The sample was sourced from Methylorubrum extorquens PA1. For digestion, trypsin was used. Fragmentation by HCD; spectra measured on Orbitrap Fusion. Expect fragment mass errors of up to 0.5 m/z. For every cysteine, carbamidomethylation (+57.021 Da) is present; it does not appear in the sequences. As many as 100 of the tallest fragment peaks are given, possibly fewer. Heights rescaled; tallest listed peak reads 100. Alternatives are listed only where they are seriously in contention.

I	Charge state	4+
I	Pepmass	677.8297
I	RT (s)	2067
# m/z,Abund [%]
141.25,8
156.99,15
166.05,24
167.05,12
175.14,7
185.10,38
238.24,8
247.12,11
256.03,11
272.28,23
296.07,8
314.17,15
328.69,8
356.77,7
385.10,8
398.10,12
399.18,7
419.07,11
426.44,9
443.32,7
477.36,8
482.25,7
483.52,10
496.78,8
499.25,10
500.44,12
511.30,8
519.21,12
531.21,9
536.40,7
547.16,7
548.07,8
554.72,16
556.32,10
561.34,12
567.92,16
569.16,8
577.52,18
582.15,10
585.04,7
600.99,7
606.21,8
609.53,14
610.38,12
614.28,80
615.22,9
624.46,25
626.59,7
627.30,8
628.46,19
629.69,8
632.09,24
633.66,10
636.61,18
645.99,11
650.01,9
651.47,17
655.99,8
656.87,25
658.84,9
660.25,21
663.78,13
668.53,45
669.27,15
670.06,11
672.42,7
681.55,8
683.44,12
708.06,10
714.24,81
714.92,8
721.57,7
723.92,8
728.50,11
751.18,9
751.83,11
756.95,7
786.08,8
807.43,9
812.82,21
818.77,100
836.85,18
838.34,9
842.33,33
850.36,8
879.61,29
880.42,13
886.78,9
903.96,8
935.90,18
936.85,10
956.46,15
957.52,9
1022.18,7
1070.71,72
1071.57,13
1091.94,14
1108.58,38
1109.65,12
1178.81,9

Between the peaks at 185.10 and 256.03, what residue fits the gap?
gap=70.93; residue=alanine (A); residue mass=71.04

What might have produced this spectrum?
SPAPSEPGDIGSGWDKEKPSREEPR (confidence 98%)

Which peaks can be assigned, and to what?
ion	m/z
y1	175.14
y2	272.28
y10++	628.46
y13++	807.43
y15++	879.61
y16++	935.90
y18++	1022.18
y19++	1070.71
y19+++	714.24
y21++	1178.81
y22+++	818.77
y23+++	842.33
b2	185.10
b3	256.03
b9	838.34
b13-H2O++ or y14+++	567.92

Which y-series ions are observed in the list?
y1, y2, y10, y13, y15, y16, y18, y19, y21, y22 and y23.

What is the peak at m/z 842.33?
That peak, m/z 842.33, is y23+++: the last 23 residues (APSEPGDIGSGWDKEKPSREEPR), charge 3+.

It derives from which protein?
Uncharacterized protein (TK0001_5205, A0A1P8QK16), residues 35 to 59.